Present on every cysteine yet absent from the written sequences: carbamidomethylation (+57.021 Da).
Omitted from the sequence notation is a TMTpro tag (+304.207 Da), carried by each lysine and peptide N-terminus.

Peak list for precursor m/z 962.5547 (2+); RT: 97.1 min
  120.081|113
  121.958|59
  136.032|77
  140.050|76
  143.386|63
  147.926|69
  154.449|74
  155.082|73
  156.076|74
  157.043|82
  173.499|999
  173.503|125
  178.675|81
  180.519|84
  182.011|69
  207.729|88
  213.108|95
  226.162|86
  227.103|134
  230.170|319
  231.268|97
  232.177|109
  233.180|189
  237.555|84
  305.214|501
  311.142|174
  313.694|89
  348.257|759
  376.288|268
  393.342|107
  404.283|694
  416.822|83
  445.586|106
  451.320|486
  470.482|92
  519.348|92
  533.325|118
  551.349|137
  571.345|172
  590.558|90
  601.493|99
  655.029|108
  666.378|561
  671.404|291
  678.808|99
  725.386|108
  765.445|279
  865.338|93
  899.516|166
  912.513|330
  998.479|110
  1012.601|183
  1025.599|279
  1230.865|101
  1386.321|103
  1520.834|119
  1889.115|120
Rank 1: VFDVFLVEGYK
Estimated probability: 99%
Mods: only the fixed ones
Backbone bonds with an ion: 8 of 10
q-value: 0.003
Source protein: TBC1 domain family member 24 (Tbc1d24, A0A0G2K5B0)
Position in protein: 228-238
Organism: Rattus norvegicus
Observed mass: 1923.095 Da
Annotated peaks: imm. F 120.081 | cleaved tag 305.214 | a1 376.288 | b1 404.283 | y1 451.320 | b2 551.349 | b3 666.378 | y3 671.404 | b4 765.445 | y5 899.516 | b5 912.513 | y6 1012.601 | b6 1025.599 | y10 1520.834

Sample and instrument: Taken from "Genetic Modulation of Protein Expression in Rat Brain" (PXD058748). The biological material was derived from Rattus norvegicus. Experimental condition: material: whole brain. Protein cleavage by trypsin. Mass spectrometer: Orbitrap Fusion. Fragmentation method: HCD.